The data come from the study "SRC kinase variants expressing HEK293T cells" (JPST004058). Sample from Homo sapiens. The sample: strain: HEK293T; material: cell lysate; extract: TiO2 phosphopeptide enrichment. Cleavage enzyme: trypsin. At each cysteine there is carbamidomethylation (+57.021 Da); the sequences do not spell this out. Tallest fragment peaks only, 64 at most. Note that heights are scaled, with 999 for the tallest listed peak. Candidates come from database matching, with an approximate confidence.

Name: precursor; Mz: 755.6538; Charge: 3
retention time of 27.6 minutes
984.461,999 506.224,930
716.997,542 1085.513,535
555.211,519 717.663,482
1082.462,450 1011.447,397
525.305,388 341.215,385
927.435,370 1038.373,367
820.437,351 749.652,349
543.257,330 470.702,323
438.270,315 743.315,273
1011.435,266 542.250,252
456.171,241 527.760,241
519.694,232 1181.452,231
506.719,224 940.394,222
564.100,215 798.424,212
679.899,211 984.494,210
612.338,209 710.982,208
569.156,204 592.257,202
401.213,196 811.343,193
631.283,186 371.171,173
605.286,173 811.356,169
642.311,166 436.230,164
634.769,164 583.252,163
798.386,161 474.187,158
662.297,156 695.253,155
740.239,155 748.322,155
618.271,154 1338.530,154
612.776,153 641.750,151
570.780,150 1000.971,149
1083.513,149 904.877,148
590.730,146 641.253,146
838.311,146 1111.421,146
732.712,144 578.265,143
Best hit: [Acetyl]-S[Phospho]DEREVAEAATGEDASSPPPK
Reliability: near certain, 99%
Modified residues: acetylation on the N-terminus and phosphorylation on S1 | Elemental formula: C89H142N25O42P | Monoisotopic mass: 2263.9482 Da | Precursor error: -3.8 ppm | Cleavages seen: 11 of 20 | Residues the ladder does not order: S1-V6, A7-E8, D14-A15, P19-K21
Fragment annotation: {"y3": 341.215, "y4": 438.270, "y5": 525.305, "y6": 612.338, "y8": 798.386, "y9": 927.435, "y10": 984.461, "y11": 1085.513, "y11(2+)": 543.257, "b6": 838.311, "b8": 1038.373, "b8(2+)": 519.694, "b9(2+)": 555.211, "b10(2+)": 590.730, "b11(2+)": 641.253, "b12": 1338.530, "y13-18(2+)": 605.286, "b7-98": 811.356, "b8-98": 940.394, "b8-98(2+)": 470.702, "b9-98": 1011.435, "b9-98(2+)": 506.224, "b10-98": 1082.462, "b11-98(2+)": 592.257, "precursor-18(3+)": 749.652, "b11(2+) 13C": 641.750}